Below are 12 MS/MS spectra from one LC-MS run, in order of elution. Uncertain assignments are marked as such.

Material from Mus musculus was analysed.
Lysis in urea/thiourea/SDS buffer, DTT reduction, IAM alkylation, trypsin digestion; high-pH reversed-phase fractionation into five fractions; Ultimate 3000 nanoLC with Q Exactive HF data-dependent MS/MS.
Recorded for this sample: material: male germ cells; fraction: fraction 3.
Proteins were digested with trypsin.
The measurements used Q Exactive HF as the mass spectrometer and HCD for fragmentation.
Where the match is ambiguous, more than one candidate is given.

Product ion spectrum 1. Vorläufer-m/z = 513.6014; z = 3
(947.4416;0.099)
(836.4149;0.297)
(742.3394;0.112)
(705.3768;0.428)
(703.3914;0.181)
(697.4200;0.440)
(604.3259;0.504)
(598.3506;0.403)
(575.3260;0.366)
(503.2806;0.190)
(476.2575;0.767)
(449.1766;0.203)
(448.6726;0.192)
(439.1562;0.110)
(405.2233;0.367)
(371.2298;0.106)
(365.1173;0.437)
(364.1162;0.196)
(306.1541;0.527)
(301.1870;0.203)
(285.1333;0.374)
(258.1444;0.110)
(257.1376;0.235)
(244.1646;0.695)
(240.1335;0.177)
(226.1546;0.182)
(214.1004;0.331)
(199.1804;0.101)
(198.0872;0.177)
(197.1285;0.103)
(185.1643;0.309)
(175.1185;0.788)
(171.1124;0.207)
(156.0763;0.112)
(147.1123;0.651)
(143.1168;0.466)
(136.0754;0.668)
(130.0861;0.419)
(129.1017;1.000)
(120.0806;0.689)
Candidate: PAHVAVQMTTDQLK (firm, 99%)
Monoisotopic mass: 1537.7923 Da | Mass error: -6.4 ppm | Backbone bonds with an ion: 9 of 13 | Protein's organism: Mus musculus | Observed mass: 1537.782 Da
Explained peaks: y1-H2O (129.1017); b5 (476.2575); y1 (147.1123); b3 (306.1541); y5 (604.3259); y6 (705.3768); y1-NH3 (130.0861); b4 (405.2233); b6 (575.3260); y7 (836.4149); y4 (503.2806); b7 (703.3914); y3-NH3 (371.2298); y8-NH3 (947.4416)

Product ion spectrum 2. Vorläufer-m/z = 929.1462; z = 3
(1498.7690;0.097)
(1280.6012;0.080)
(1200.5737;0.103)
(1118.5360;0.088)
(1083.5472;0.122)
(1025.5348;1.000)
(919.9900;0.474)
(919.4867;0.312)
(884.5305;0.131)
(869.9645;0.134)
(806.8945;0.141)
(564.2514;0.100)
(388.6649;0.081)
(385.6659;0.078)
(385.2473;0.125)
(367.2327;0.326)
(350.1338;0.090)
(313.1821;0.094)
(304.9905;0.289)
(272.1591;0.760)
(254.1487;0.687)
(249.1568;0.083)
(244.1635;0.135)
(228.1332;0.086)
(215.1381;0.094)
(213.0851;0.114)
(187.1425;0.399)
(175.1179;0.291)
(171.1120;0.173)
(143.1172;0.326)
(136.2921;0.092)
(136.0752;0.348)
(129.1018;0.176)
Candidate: GITIYADPDVPSVSGSSQRPNEKPLR at M+2 (good, 90%)
Monoisotopic mass: 2782.4250 Da | Backbone bonds with an ion: 7 of 25 | Protein's organism: Mus musculus | Observed mass: 2784.417 Da (M+2 peak)
Explained peaks: y19++ (1025.5348); b3 (272.1591); b3-H2O (254.1487); y17++ 13C (919.9900); internal IT-CO (187.1425); Imm-Y (136.0752); a2 (143.1172); b4-H2O (367.2327); y17++ (919.4867); y1 (175.1179); b2 (171.1120); a3 (244.1635); y16++ (869.9645); b4 (385.2473); internal DP (213.0851); internal IT (215.1381); y5-NH3++ (313.1821); internal YAD (350.1338)

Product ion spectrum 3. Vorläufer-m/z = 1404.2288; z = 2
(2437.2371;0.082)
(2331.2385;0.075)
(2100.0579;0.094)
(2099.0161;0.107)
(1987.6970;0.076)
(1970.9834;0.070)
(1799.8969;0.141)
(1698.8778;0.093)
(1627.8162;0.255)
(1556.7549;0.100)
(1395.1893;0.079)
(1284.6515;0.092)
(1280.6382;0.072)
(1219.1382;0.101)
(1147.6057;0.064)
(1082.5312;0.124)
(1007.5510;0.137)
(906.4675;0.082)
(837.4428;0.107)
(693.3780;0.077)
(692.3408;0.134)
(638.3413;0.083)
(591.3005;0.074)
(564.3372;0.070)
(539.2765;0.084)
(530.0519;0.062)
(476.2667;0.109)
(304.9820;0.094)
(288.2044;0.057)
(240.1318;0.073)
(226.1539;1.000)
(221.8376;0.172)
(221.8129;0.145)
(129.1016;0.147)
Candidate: GSPKPAAVEAVTAAGSQHIQTLTDEVTK at M+1 (good, 90%)
Monoisotopic mass: 2805.4509 Da | Backbone bonds with an ion: 13 of 27 | Protein's organism: Mus musculus | Observed mass: 2806.443 Da (M+1 peak)
Explained peaks: y15 (1627.8162); y1-H2O (129.1016); y17 (1799.8969); b11 (1007.5510); y6 (692.3408); y4 (476.2667); y20 (2099.0161); b9 (837.4428); y24++ (1219.1382); y14 (1556.7549); y16 (1698.8778); y11 (1284.6515); internal PAAVEA (539.2765); y24 (2437.2371); y8 (906.4675); precursor-NH3++ (1395.1893); y5 (591.3005); internal PAA (240.1318); y10 (1147.6057)

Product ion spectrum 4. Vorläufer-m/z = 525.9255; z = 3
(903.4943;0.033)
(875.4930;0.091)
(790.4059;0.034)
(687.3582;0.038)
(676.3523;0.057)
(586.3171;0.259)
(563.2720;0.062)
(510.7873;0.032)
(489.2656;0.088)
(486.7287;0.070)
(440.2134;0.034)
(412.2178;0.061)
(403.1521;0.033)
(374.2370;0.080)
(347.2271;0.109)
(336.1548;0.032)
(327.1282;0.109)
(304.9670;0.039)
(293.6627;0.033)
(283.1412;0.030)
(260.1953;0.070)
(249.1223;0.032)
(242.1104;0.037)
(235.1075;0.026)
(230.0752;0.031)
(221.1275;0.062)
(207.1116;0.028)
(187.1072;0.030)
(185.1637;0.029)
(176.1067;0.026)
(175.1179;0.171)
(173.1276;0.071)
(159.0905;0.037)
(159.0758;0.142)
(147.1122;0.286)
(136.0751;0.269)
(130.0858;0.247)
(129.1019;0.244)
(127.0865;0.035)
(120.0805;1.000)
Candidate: TGTAYTFFTPN[+0.9840]NIK (good, 90%) / TGTAYTFFTPNN[+0.9840]IK (speculative, 5%)
Too few site-determining ions to place the modification firmly.
Monoisotopic mass: 1574.7617 Da | Mass error: -4.4 ppm | Backbone bonds with an ion: 7 of 13 | Protein's organism: Mus musculus | Observed mass: 1574.755 Da
Explained peaks (top candidate): Imm-F (120.0805); y1 (147.1122); Imm-Y (136.0751); y5 (586.3171); y1-NH3 (130.0858); y1-H2O (129.1019); b2 (159.0758); internal PN[+0.9840]N (327.1282); y4 (489.2656); y3 (374.2370); y2 (260.1953); internal TF-CO (221.1275); y6 (687.3582); b3-H2O (242.1104); internal PN[+0.9840]NI (440.2134); y5++ (293.6627); internal TAY (336.1548); internal TF (249.1223); internal N[+0.9840]N (230.0752); internal AY-CO (207.1116); internal AY (235.1075)

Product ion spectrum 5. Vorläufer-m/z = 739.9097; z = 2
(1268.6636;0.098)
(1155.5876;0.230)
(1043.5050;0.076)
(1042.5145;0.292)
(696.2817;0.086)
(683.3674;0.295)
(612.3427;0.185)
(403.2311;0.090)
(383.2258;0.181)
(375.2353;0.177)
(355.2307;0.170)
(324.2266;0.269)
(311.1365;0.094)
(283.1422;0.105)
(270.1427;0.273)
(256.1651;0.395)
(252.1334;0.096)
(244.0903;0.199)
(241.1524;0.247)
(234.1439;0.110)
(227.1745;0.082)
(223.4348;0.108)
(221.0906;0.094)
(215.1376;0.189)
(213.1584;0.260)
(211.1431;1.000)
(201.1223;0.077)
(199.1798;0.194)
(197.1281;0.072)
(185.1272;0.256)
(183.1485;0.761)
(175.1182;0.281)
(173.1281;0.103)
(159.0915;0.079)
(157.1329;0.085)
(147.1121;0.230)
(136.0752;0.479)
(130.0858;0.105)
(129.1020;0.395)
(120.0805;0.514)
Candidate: IPLLSDLN[+0.9840]HQISK (good, 95%)
Monoisotopic mass: 1477.8140 Da | Mass error: -6.2 ppm | Backbone bonds with an ion: 7 of 12 | Protein's organism: Mus musculus | Observed mass: 1477.805 Da
Explained peaks: b2 (211.1431); a2 (183.1485); y1-H2O (129.1020); y12++ (683.3674); y9 (1042.5145); b3 (324.2266); y1 (147.1121); y10 (1155.5876); y5 (612.3427); y2 (234.1439); y1-NH3 (130.0858)

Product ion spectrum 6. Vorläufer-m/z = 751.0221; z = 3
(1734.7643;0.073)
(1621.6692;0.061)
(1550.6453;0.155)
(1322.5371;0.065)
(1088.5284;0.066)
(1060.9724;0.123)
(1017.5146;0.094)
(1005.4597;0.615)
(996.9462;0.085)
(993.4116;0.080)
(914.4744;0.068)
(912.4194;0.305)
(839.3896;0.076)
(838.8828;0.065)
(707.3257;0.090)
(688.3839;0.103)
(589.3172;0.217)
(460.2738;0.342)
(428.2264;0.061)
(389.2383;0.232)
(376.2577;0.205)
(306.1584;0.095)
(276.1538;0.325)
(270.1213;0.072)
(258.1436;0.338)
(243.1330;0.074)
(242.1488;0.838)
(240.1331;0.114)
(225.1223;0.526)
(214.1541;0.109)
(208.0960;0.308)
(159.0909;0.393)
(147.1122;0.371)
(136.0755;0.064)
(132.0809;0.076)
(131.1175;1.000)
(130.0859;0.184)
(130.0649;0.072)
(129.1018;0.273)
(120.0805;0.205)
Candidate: KKMEGDLN[+0.9840]EM[+15.9949]EIQLSQANR (speculative, 25%) / KKM[+15.9949]EGDLN[+0.9840]EMEIQLSQANR (speculative, 10%)
Too few site-determining ions to place the modification firmly.
Observed mass: 2250.044 Da
Explained peaks (top candidate): b2++ (129.1018); y6 (688.3839); y14++ (839.3896); y15 (1734.7643); b11 (1322.5371); b14++ (838.8828)

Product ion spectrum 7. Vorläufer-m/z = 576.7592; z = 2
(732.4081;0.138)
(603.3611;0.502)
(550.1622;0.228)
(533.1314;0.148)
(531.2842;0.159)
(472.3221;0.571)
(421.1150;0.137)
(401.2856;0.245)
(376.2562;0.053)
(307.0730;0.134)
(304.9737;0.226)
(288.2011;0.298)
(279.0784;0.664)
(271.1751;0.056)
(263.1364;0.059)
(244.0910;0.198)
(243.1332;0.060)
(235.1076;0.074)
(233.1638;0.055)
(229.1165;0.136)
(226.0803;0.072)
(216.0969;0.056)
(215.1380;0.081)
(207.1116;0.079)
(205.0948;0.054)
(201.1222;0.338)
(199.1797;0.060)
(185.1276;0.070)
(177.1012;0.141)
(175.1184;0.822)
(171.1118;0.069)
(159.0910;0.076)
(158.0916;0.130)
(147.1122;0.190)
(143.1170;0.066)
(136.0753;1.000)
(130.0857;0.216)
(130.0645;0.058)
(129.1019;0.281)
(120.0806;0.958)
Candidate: C[+39.9949]YNEMALIR (fair, 75%)
Observed mass: 1151.504 Da
Explained peaks: Imm-Y (136.0753); y1 (175.1184); a2 (279.0784); y4 (472.3221); y5 (603.3611); y2 (288.2011); y3 (401.2856); b4 (550.1622); internal NE (244.0910); b4-NH3 (533.1314); y6 (732.4081); b3 (421.1150); b2 (307.0730); y1-NH3 (158.0916); internal NE-H2O (226.0803); internal AL (185.1276); y2-NH3 (271.1751); internal NE-CO (216.0969)

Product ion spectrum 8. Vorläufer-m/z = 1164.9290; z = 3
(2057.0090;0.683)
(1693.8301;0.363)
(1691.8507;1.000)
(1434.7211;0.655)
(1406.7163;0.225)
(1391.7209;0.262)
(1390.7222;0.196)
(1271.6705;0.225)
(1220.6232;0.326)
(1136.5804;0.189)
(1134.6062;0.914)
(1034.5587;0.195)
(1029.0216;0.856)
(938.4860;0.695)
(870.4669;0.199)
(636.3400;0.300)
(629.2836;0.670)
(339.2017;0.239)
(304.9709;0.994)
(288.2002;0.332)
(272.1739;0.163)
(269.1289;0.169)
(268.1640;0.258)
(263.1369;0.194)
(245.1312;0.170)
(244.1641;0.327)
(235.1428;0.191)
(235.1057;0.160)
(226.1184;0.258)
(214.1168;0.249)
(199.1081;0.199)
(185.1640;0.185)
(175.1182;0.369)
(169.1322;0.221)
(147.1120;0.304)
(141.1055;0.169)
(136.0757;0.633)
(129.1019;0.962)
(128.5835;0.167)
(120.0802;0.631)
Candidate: ERVEDVPIPVHYPPESQQGLWGGEGLILGYR at M+2 (good, 90%)
Monoisotopic mass: 3489.7681 Da | Backbone bonds with an ion: 9 of 30 | Protein's organism: Mus musculus | Observed mass: 3491.765 Da (M+2 peak)
Explained peaks: b10 (1134.6062); y19++ (1029.0216); b8 (938.4860); y19 (2057.0090); b5 (629.2836); b12 (1434.7211); Imm-Y (136.0757); y1 (175.1182); y11 (1220.6232); b11++ (636.3400); y13 13C (1391.7209); b11 (1271.6705); y13 (1390.7222); y10 (1034.5587); b2-NH3 (269.1289)

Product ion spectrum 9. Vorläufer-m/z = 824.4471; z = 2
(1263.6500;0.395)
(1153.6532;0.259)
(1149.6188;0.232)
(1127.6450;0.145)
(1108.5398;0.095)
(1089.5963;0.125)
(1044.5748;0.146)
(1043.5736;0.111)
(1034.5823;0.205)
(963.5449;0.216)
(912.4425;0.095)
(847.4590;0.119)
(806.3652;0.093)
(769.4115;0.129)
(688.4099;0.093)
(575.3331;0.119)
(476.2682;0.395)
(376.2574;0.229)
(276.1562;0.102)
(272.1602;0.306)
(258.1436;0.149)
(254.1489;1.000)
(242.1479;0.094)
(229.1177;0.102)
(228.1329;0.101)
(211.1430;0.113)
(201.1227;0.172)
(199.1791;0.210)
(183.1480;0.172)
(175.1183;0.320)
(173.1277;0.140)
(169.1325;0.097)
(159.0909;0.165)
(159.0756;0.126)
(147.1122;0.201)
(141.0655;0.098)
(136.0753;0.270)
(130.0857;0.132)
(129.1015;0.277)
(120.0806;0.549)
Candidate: ASLINN[+0.9840]AFQLVSIEK (good, 95%)
Monoisotopic mass: 1646.8879 Da | Mass error: -5.0 ppm | Backbone bonds with an ion: 10 of 14 | Protein's organism: Mus musculus | Observed mass: 1646.880 Da
Explained peaks: b3-H2O (254.1489); Imm-F (120.0806); y4 (476.2682); y11 (1263.6500); b3 (272.1602); y1-H2O (129.1015); y10 (1149.6188); y8 (963.5449); y9 (1034.5823); y1 (147.1122); internal SL (201.1227); y2-H2O (258.1436); internal SL-CO (173.1277); y1-NH3 (130.0857); b2 (159.0756); y5 (575.3331); y2 (276.1562); internal IN (228.1329); b2-H2O (141.0655); internal QL (242.1479)

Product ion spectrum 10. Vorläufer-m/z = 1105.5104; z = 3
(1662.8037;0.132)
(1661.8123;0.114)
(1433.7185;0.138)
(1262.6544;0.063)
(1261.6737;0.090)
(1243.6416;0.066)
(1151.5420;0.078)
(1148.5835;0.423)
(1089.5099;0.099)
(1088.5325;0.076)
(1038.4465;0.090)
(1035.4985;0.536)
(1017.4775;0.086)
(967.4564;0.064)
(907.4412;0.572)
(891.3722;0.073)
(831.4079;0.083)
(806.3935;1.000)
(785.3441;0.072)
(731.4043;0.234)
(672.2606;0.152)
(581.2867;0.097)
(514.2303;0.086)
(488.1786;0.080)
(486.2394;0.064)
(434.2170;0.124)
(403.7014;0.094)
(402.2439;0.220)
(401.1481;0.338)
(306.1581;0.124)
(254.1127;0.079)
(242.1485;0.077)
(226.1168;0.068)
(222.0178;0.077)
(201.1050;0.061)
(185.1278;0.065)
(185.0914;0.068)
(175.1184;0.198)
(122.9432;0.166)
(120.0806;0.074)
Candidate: IASSSSENN[+0.9840]FLSGSPSSPMGDILQTPQFQMR (tentative, 50%) / IASSSSEN[+0.9840]NFLSGSPSSPMGDILQTPQFQMR (tentative, 45%)
Too few site-determining ions to place the modification firmly.
Protein's organism: Mus musculus | Observed mass: 3313.509 Da
Explained peaks (top candidate): y6 (806.3935); y7 (907.4412); y8 (1035.4985); y9 (1148.5835); internal PMGD (401.1481); y1 (175.1184); y12 (1433.7185); y14 13C (1662.8037); y2 (306.1581); y3 (434.2170); y14 (1661.8123); y4 (581.2867); y6++ (403.7014); y10 (1261.6737); b10 (1038.4465); internal PMGDI (514.2303); y14++ (831.4079); internal LQ (242.1485); Imm-F (120.0806); b9 (891.3722); internal SP (185.0914); internal PQ (226.1168); b2 (185.1278)

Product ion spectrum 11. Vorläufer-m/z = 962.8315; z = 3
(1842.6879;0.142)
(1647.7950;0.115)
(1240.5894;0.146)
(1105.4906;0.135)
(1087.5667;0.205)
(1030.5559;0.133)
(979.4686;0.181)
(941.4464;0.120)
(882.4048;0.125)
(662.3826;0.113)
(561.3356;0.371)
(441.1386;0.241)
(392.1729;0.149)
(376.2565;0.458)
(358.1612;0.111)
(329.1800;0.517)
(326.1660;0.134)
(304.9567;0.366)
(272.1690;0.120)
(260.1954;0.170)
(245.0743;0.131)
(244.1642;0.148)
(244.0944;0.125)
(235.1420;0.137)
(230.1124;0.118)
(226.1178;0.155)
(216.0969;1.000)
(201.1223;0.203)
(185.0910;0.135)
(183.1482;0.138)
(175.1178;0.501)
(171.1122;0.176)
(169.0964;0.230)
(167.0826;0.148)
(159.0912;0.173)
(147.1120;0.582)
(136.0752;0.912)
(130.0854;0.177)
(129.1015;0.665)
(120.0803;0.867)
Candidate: SQILPDIPQENSLYSLGPAAETPGFLK at M+1 (good, 90%)
Monoisotopic mass: 2884.4858 Da | Backbone bonds with an ion: 8 of 26 | Protein's organism: Mus musculus | Observed mass: 2885.473 Da (M+1 peak)
Explained peaks: b2 (216.0969); Imm-Y (136.0752); Imm-F (120.0803); y1-H2O (129.1015); y1 (147.1120); b3 (329.1800); y5 (561.3356); internal PA (169.0964); y11 (1087.5667); internal SL (201.1223); y1-NH3 (130.0854); internal LG (171.1122); y2 (260.1954); internal PQ (226.1178); y10 (1030.5559); y6 (662.3826)

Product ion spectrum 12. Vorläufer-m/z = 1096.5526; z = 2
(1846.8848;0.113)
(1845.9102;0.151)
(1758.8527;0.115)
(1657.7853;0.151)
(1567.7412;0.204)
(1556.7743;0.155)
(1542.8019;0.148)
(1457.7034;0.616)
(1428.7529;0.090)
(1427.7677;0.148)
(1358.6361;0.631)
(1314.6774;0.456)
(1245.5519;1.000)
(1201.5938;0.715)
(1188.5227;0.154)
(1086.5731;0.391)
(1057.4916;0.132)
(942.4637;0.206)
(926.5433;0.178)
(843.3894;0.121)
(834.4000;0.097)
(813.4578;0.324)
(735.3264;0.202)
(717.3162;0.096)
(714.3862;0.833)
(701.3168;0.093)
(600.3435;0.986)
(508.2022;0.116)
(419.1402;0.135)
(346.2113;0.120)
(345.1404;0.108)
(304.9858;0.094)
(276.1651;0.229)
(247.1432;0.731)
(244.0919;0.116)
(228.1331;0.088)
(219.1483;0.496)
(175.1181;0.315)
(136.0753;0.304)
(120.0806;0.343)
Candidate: VFVSTDDLLDC[+57.0215]LVNPQVTR at M+1 (firm, 99%)
Monoisotopic mass: 2190.0991 Da | Backbone bonds with an ion: 14 of 18 | Protein's organism: Mus musculus | Observed mass: 2191.091 Da (M+1 peak)
Explained peaks: y5 (600.3435); y6 (714.3862); b2 (247.1432); y10 (1201.5938); a2 (219.1483); y11 (1314.6774); y9 (1086.5731); Imm-F (120.0806); y7 (813.4578); y1 (175.1181); y2 (276.1651); y8 (926.5433); y16 (1845.9102); y12 (1427.7677); y13 (1542.8019); internal STDD (419.1402); b3 (346.2113); y15 (1758.8527); internal QV (228.1331)